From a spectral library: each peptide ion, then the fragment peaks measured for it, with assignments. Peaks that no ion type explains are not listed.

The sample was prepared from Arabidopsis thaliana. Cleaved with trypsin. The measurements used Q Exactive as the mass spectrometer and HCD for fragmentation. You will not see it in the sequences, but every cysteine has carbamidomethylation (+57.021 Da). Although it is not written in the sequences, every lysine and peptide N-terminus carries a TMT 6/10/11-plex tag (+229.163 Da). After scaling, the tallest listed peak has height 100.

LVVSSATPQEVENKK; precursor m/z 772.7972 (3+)
226.117 12 int(PQ)
230.170 91 whole tag
315.258 26 a(1)
343.253 68 b(1)
355.160 15 int(PQE)
376.275 21 y(1)
414.325 12 a(2)
424.294 19 y(3)++
442.322 65 b(2)
488.811 11 y(4)++
538.348 17 y(5)++
541.391 41 b(3)
628.422 24 b(4)
715.429 100 y(8)++
765.947 16 y(9)++
767.123 39 parent-NH3+++
786.489 45 b(6)
801.464 12 y(10)++
844.979 14 y(11)++
847.583 19 y(3)
887.541 67 b(7)
938.034 30 y(13)++
976.620 35 y(4)
987.566 29 y(14)++
1075.685 17 y(5)
1204.724 16 y(6)
1429.840 45 y(8)
P(correct): 0.99